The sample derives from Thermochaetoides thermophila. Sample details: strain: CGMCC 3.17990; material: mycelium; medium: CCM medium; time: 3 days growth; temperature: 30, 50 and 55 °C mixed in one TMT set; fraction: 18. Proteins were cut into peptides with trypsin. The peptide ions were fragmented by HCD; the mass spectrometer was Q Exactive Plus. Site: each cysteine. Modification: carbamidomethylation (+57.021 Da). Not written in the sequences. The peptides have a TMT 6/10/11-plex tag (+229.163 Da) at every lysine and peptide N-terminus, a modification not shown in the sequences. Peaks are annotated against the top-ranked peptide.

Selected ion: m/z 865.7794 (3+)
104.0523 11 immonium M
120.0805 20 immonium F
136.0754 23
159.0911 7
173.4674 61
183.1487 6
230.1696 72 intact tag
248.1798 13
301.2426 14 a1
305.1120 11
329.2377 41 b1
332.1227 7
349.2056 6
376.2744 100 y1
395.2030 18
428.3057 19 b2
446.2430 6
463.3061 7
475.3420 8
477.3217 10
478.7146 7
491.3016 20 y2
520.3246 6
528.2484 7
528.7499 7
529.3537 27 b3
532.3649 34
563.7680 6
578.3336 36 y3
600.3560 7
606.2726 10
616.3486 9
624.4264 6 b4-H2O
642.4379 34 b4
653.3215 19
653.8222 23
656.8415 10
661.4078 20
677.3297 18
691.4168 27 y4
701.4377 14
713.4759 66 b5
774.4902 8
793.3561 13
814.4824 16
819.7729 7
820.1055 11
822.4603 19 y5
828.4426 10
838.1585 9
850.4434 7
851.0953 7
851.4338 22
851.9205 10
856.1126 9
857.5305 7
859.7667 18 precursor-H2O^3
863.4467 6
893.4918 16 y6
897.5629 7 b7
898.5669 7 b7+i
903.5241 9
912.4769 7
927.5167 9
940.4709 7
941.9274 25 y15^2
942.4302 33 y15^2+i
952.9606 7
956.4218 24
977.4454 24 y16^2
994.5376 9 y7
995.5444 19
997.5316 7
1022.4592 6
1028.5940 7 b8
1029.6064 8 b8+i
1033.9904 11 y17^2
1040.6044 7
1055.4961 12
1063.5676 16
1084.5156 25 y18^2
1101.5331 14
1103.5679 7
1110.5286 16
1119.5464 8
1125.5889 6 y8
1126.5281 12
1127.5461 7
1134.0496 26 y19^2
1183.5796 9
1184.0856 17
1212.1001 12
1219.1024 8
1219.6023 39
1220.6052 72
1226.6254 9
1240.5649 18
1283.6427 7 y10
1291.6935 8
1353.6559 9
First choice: VVTIAPSMFDSAMTAMLSDK with a sodium ion in place of a proton (+21.982 Da); the site is not settled
Confidence in the match: probable
Protein match: Ketoreductase domain-containing protein (CTHT_0073890, G0SHZ1)
Location: 191-210
Taxon: Chaetomium thermophilum